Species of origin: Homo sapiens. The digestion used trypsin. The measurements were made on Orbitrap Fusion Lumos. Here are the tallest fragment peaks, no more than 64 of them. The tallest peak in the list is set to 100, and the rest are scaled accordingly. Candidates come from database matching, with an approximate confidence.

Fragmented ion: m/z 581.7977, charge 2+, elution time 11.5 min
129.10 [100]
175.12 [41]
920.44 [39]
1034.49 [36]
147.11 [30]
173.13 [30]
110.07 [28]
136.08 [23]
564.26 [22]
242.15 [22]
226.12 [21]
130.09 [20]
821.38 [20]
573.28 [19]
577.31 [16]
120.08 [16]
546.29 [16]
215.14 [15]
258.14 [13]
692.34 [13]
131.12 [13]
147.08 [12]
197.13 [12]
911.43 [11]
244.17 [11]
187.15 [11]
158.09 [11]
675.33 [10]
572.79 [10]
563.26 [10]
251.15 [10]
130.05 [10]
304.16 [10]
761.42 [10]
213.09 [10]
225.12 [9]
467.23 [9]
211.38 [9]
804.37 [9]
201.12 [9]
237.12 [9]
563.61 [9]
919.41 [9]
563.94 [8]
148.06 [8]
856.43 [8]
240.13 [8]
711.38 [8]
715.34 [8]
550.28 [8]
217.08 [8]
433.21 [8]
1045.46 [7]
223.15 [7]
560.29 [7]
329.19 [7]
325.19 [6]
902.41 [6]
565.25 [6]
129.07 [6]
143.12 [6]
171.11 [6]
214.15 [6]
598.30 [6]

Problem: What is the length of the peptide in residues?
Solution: 10 residues.

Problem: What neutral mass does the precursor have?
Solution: Computed: 1161.581 Da. Method: (m/z − 1.00728) × 2.

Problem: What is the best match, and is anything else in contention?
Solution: KNVEDFTGPR
Reliability: 99%

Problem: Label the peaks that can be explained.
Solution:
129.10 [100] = ?
175.12 [41] = y(1)+
920.44 [39] = y(8)+
1034.49 [36] = y(9)+
147.11 [30] = ?
173.13 [30] = ?
110.07 [28] = ?
136.08 [23] = ?
564.26 [22] = ?
242.15 [22] = ?
226.12 [21] = b(2)-NH3+
130.09 [20] = ?
821.38 [20] = y(7)+
573.28 [19] = precursor-NH3++
577.31 [16] = y(5)+
120.08 [16] = immonium F
546.29 [16] = ?
215.14 [15] = ?
258.14 [13] = ?
692.34 [13] = y(6)+
131.12 [13] = ?
147.08 [12] = ?
197.13 [12] = ?
911.43 [11] = ?
244.17 [11] = ?
187.15 [11] = ?
158.09 [11] = y(1)-NH3+
675.33 [10] = ?
572.79 [10] = precursor-H2O++
563.26 [10] = ?
251.15 [10] = ?
130.05 [10] = ?
304.16 [10] = ?
761.42 [10] = ?
213.09 [10] = ?
225.12 [9] = ?
467.23 [9] = ?
211.38 [9] = ?
804.37 [9] = ?
201.12 [9] = ?
237.12 [9] = ?
563.61 [9] = ?
919.41 [9] = ?
563.94 [8] = ?
148.06 [8] = ?
856.43 [8] = ?
240.13 [8] = ?
711.38 [8] = ?
715.34 [8] = b(6)-H2O+
550.28 [8] = ?
217.08 [8] = ?
433.21 [8] = ?
1045.46 [7] = ?
223.15 [7] = ?
560.29 [7] = y(5)-NH3+
329.19 [7] = y(3)+
325.19 [6] = b(3)-NH3+
902.41 [6] = ?
565.25 [6] = ?
129.07 [6] = ?
143.12 [6] = ?
171.11 [6] = ?
214.15 [6] = ?
598.30 [6] = ?

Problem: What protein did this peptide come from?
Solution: Signal peptidase complex subunit 3 (SPCS3, P61009), residues 49 to 58.

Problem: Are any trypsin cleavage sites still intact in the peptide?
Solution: The count is 1, after K1.

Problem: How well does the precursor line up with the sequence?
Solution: Computed m/z 581.7962, giving +2.6 ppm error.